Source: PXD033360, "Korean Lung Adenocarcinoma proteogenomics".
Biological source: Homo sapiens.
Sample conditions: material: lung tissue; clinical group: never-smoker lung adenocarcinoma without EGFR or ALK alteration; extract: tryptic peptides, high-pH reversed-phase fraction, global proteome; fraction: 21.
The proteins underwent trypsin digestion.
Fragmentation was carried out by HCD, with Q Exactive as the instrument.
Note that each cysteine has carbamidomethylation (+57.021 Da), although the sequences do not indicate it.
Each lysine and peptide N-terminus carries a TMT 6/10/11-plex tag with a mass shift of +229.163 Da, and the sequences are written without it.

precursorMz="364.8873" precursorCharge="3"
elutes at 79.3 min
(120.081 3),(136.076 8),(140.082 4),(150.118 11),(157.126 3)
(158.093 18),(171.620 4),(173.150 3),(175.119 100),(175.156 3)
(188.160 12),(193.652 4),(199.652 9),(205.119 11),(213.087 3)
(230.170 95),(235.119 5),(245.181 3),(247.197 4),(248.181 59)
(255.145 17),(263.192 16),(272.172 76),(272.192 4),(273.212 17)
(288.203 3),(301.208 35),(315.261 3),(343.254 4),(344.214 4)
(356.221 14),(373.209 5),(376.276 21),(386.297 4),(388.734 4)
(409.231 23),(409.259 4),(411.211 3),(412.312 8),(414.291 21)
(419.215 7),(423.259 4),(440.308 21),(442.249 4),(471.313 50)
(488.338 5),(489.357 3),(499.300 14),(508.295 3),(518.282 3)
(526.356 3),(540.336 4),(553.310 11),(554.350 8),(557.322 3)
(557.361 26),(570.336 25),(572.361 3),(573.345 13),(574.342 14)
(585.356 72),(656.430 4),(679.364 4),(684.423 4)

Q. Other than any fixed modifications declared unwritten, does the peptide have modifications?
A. No modification to report.

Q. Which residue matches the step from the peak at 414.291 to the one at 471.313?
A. Subtraction gives 57.022, which matches the residue mass of glycine (G) (57.021).

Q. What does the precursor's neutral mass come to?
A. Mass (neutral) 1091.640 Da, computed as (m/z − 1.00728) × 3.

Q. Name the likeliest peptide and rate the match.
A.
  AIGNVHPR 99%

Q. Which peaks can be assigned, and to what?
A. 175.119 y1 +R, 272.172 y2 +P, 409.231 y3 +H, 205.119 y3²⁺, 508.295 y4 +V, 679.364 y6 +GN, 301.208 b1 +A, 414.291 b2 +I, 471.313 b3 +G, 585.356 b4 +N, 684.423 b5 +V, 158.093 y1-NH3, 255.145 y2-NH3, 273.212 a1, 386.297 a2, 557.361 a4, 656.430 a5, 235.119 internal-HP, 230.170 tag ion

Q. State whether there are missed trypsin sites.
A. There are none.